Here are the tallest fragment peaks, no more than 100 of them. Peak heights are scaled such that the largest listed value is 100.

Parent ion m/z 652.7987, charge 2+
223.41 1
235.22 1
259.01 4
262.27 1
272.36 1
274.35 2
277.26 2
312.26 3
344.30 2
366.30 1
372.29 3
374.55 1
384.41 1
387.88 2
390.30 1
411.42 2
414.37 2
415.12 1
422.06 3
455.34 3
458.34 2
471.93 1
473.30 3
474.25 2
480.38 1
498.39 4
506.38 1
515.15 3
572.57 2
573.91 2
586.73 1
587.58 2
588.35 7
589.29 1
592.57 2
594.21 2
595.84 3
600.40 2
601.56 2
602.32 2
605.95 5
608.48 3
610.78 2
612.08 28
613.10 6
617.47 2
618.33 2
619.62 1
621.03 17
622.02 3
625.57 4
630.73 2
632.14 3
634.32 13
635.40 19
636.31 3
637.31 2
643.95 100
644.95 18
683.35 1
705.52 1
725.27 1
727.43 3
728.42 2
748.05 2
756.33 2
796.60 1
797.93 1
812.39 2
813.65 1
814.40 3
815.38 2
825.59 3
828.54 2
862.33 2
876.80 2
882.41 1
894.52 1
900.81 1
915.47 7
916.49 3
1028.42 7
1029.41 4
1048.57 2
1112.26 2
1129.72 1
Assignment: EM(ox)ITSDGGSVHR - firm
Modifications: oxidation on M2
Chemical formula: C51H85N17O21S
Measured neutral mass: 1303.583 Da
Ion assignments:
312.26 → y2
372.29 → b3-H2O
458.34 → y9++
473.30 → b4-H2O
498.39 → y4
588.35 → y11++
643.95 → prec-H2O++
727.43 → y7
814.40 → y8
815.38 → y8 isotope
915.47 → y9
916.49 → y9 isotope

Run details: Organisms in this study: Bathymodiolus thermophilus and Bathymodiolus azoricus. Sample conditions: material: gill tissue. Proteins were digested with trypsin. Fragments were measured at unit resolution, so match them within 0.5 m/z.